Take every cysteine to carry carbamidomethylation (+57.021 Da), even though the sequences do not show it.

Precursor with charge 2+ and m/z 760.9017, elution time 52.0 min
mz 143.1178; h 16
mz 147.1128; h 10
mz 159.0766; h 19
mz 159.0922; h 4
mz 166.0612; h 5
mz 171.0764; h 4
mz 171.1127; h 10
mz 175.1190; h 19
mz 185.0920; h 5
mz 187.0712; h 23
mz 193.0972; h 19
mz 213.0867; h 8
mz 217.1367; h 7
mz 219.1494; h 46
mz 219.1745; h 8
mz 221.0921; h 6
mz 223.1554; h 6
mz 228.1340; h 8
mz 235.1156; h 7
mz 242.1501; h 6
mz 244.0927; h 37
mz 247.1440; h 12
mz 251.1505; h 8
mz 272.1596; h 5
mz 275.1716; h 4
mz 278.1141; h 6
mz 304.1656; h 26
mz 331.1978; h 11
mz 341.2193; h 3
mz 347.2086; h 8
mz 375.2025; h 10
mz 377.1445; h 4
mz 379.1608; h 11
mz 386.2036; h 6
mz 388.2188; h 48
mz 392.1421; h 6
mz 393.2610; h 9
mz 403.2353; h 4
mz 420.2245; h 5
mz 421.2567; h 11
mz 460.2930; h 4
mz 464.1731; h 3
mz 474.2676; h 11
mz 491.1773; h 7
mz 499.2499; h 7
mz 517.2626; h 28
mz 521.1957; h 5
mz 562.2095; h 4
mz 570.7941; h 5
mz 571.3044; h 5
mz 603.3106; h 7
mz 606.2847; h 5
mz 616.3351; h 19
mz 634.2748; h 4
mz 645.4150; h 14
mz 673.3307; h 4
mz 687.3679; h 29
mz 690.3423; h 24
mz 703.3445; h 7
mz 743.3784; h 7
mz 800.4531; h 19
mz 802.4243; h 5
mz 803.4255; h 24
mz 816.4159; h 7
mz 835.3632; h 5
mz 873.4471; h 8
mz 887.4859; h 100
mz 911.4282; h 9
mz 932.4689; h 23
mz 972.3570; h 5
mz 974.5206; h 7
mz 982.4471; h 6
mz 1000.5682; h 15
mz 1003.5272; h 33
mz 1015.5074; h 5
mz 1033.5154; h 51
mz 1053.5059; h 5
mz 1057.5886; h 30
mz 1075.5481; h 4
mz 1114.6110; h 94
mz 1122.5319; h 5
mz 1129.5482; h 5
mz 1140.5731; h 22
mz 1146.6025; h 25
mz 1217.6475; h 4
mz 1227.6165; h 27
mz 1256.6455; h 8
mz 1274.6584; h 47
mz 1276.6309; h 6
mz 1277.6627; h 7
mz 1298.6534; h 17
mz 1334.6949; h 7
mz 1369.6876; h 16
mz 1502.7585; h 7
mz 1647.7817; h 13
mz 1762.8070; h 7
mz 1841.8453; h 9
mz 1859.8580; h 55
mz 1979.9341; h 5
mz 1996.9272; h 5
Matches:
- FVGALTELSEAQQK	99%
PTMs: none
Elemental formula: C67H109N17O23
Theoretical neutral mass: 1519.7882 Da
Precursor error: +0.4 ppm
Specificity: one end was not made by the enzyme
Residues the ladder does not order: A11-Q12
Explained peaks:
- y1+, 147.1128
- y2+, 275.1716
- y4+, 474.2676
- y5+, 603.3106
- y6+, 690.3423
- y7+, 803.4255
- y8+, 932.4689
- y9+, 1033.5154
- y9++, 517.2626
- y10+, 1146.6025
- y11+, 1217.6475
- y12+, 1274.6584
- y13++, 687.3679
- b2+, 247.1440
- b3+, 304.1656
- b4+, 375.2025
- y3-NH3+, 386.2036
- y9-H2O+, 1015.5074
- y12-H2O+, 1256.6455
- a2+, 219.1494
- a4+, 347.2086
- int. VGA, 228.1340
- int. GAL, 242.1501
- int. VGAL, 341.2193

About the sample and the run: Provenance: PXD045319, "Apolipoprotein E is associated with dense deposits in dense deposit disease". The material is from Homo sapiens. Conditions of this sample: material: laser-microdissected glomeruli (FFPE kidney biopsy); clinical group: dense deposit disease. Proteolysis was carried out with trypsin.